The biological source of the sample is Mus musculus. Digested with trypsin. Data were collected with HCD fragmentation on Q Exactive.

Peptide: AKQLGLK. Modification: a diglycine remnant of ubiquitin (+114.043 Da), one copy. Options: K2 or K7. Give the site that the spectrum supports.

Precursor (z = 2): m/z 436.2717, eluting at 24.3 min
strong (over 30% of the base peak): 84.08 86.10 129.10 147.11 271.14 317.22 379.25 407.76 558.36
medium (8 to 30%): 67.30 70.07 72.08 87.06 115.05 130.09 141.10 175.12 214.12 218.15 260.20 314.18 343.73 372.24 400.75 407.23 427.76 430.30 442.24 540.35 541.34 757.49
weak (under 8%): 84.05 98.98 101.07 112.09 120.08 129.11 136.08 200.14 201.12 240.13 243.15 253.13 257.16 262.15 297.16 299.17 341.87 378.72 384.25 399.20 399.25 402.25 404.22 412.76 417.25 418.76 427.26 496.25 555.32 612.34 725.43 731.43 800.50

Localization to K2 is in line with y1 at 147.11, y3 at 317.22 and y5 at 558.36; localization to K7 is not. Site: K2. Peptide: AK(gg)QLGLK.

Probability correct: 0.99
Ions assigned:
- Imm-Q-NH3, 84.05
- Imm-K-NH3, 84.08
- Imm-L/I, 86.10
- Imm-Q, 101.07
- y1-H2O, 129.10
- y1-NH3, 130.09
- y1, 147.11
- y2, 260.20
- b2-NH3, 297.16
- int. QLG, 299.17
- b2, 314.18
- y3, 317.22
- y6²⁺, 400.75
- precursor-H2O²⁺, 427.26
- y4, 430.30
- b3, 442.24
- y5-NH3, 541.34
- b4, 555.32
- y5, 558.36
- b5, 612.34
- b6, 725.43
- y6, 800.50